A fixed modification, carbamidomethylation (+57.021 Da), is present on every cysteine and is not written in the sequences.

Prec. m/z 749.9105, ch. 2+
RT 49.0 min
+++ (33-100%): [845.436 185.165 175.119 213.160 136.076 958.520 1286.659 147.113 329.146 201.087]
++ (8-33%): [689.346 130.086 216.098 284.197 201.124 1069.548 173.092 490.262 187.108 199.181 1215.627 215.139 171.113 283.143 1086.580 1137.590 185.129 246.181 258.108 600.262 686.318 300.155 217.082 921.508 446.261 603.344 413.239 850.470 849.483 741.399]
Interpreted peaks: 147.11 (y1) | 246.18 (y2) | 446.26 (y4) | 689.35 (y6) | 845.44 (y8) | 958.52 (y9) | 1086.58 (y10) | 1215.63 (y11) | 1286.66 (y12) | 213.16 (b2) | 284.20 (b3) | 413.24 (b4) | 130.09 (y1-NH3) | 1069.55 (y10-NH3) | 185.17 (a2) | 741.40 (prec-NH3++) | 171.11 (int. VA) | 173.09 (int. AE-CO) | 201.09 (int. AE) | 258.11 (int. EQ) | 300.16 (int. VAE) | 329.15 (int. AEQ)
What it could be:
1) IVAEQLGVNEAEVK - firm, 99%
Theoretical neutral mass: 1497.8039 Da
Error: +1.7 ppm
Matched intensity: 64%
Bonds covered: 9 of 13
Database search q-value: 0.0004
Order not fixed by the main ion series: I1-V2, G7-V8, N9-E10, A11-E12

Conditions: Enzyme: trypsin. Recorded on Q Exactive.